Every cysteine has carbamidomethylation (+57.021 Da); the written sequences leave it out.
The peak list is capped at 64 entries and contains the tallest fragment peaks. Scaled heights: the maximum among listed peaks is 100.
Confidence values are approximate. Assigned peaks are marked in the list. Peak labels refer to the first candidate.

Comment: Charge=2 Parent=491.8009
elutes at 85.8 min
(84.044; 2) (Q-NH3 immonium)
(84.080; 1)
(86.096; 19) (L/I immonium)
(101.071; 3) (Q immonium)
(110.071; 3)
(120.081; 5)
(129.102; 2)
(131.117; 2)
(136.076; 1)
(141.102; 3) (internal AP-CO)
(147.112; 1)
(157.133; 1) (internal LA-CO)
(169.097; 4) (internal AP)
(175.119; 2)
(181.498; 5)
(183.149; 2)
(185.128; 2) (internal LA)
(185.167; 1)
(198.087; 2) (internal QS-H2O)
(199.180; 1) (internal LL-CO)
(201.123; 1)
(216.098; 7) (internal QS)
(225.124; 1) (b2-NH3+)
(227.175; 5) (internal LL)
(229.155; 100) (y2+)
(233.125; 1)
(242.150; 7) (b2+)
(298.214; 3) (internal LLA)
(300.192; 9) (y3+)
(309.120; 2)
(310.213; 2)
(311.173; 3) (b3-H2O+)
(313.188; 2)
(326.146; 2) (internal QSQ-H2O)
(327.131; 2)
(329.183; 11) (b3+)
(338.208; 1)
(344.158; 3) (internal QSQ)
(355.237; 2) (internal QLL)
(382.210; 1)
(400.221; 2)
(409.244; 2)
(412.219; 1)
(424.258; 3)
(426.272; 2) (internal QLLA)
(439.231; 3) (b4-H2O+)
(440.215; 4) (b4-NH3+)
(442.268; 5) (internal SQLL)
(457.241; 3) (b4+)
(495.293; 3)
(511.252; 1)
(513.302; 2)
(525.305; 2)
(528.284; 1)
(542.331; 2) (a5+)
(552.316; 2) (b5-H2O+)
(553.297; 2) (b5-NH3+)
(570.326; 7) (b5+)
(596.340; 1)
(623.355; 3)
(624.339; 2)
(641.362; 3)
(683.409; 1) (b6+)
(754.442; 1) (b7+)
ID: LQSQLLAPL (99%)
Precursor mass error: +1.4 ppm; Bonds covered: 6 of 8; From protein: ATP synthase F1, delta subunit protein (TGME49_284540, A0A125YKG0); Residues: 244-252; Observed mass: 981.587 Da; Order not fixed by the main ion series: L1-Q2, P8-L9

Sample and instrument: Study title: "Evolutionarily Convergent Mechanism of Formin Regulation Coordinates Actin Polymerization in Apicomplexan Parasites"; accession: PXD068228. The sample was prepared from Toxoplasma gondii ME49. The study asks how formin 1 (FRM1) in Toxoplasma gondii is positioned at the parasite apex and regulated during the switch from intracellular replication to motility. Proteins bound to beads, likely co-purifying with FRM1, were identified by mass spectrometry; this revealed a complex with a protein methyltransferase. Conditions of this sample: strain: ME49; extract: in-gel tryptic digest. The digestion used trypsin. Run on Orbitrap Eclipse.